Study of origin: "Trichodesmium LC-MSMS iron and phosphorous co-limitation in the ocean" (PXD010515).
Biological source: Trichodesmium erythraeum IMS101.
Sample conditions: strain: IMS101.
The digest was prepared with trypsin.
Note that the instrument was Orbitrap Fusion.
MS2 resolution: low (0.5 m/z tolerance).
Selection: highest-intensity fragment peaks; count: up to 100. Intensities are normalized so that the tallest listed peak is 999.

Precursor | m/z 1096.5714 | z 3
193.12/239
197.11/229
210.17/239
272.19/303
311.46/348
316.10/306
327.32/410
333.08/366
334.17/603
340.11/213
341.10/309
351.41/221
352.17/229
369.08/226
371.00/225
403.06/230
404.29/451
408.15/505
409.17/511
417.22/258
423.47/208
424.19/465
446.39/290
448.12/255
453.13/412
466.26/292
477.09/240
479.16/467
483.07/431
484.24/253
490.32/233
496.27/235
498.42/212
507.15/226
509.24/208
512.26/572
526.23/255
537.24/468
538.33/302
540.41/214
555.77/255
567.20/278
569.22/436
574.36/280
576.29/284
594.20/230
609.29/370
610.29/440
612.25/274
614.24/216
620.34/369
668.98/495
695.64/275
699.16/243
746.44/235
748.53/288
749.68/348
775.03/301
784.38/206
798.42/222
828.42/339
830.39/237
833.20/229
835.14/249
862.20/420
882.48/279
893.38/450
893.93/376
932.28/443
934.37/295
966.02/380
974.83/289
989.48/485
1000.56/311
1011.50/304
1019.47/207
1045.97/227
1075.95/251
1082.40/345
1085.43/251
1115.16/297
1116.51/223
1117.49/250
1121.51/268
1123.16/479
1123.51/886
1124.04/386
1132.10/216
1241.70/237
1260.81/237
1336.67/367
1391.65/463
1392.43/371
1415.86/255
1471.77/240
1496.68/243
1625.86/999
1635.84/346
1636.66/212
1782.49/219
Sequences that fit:
  SQAGYPVINIPGC[+57.0215]PAHPDWISQILVAVATGR, probability 90%
Molecular formula: C148H231N41O42S; Calculated mass: 3286.6921 Da; Precursor mass error: +0.1 ppm; Share of listed intensity explained: 15%; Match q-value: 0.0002; From protein: NADH ubiquinone oxidoreductase, 20 kDa subunit (Tery_3369, Q10Z53); Residues: 149-179; Organism: Trichodesmium erythraeum; Neutral mass: 3286.692 Da
Fragment matches: [(333.08, "y3"), (404.29, "y4"), (507.15, "b5"), (574.36, "y6"), (576.29, "a6"), (612.25, "y17^3"), (798.42, "b8-H2O"), (882.48, "y16^2 or y9-NH3"), (966.02, "y18^2"), (1045.97, "y19^2"), (1123.16, "y21^2"), (1391.65, "y26^2"), (1625.86, "y15")]